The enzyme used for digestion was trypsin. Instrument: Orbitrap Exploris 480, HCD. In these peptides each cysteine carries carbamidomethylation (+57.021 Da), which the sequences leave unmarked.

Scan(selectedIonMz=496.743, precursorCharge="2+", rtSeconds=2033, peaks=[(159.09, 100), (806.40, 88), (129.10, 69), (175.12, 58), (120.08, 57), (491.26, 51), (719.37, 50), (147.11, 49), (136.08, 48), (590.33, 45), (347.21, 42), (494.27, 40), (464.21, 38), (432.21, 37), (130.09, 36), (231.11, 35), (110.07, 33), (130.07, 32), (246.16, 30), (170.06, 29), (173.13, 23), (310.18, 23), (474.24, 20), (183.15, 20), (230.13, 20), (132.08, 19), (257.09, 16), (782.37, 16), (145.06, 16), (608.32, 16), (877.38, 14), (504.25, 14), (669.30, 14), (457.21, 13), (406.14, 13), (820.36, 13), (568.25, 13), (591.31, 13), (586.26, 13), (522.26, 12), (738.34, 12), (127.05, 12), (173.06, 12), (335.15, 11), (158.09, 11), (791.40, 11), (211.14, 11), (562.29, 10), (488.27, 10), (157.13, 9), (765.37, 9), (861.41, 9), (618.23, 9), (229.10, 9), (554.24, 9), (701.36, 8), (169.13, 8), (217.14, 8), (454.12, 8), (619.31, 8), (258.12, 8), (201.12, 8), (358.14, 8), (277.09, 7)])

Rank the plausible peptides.
WSEVSQTR
ID confidence: high, 99%

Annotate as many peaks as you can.
y1-NH3+ 158.09, immonium W 159.09, y1+ 175.12, y4+ 491.26, y5+ 590.33, y6-H2O+ 701.36, y6+ 719.37, y7+ 806.40

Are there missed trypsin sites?
There are none.